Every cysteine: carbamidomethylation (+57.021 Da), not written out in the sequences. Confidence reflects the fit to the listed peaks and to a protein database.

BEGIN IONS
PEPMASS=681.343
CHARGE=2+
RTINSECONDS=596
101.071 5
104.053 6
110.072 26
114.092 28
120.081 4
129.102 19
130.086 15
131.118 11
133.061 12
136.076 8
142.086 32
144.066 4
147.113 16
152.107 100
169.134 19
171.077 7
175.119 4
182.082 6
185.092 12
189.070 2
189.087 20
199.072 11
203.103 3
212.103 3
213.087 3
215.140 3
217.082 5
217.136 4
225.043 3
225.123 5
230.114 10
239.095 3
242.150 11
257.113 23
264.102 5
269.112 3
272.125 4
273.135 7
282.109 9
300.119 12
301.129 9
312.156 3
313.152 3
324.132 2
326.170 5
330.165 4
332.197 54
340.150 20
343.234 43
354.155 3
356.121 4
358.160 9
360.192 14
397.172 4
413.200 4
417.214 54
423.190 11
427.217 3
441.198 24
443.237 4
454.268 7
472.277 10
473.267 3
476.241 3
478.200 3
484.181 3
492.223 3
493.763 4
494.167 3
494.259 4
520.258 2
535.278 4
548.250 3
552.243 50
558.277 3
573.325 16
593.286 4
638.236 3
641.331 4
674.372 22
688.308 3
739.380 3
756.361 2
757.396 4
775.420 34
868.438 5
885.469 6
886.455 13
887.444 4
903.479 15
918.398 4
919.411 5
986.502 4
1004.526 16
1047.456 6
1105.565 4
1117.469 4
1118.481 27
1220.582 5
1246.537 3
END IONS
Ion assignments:
343.234  y_2+
775.420  y_6+
142.086  b_1+
114.092  a_1+
441.198  b_4-H2O+
257.113  b_2+
674.372  y_5+
340.150  b_3-H2O+
129.102  y_1-H2O+
147.113  y_1+
1004.526  y_8+
573.325  y_4+
130.086  y_1-NH3+
903.479  y_7+
886.455  y_7-NH3+
472.277  y_3+
358.160  b_3+
454.268  y_3-H2O+
885.469  y_7-H2O+
101.071  imm. Q
330.165  a_3+
1105.565  y_9+
443.237  y_7-H2O++
493.763  y_8-H2O++
427.217  int TEK(cr)
Candidate peptides:
1) (ac)-VDTTQTTTEK(cr)K (almost certain, 99%)
Modifications: acetylation on the N-terminus and crotonylation on K10
Calculated monoisotopic mass: 1360.6722 Da
Share of listed intensity explained: 36%
Protein: PTS system mannose-specific EIID component (manZ, P69807)
Protein positions: 2-12
Protein's organism: Escherichia coli
Order not fixed by the main ion series: none

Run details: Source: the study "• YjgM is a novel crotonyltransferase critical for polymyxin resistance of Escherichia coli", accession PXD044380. Taxon: Escherichia coli. Sample conditions: material: whole-cell protein; genotype: wild type; extract: crotonyl-lysine peptide enrichment. Proteins were proteolysed with trypsin. The fragmentation method was HCD, and the measurements were made on Q Exactive.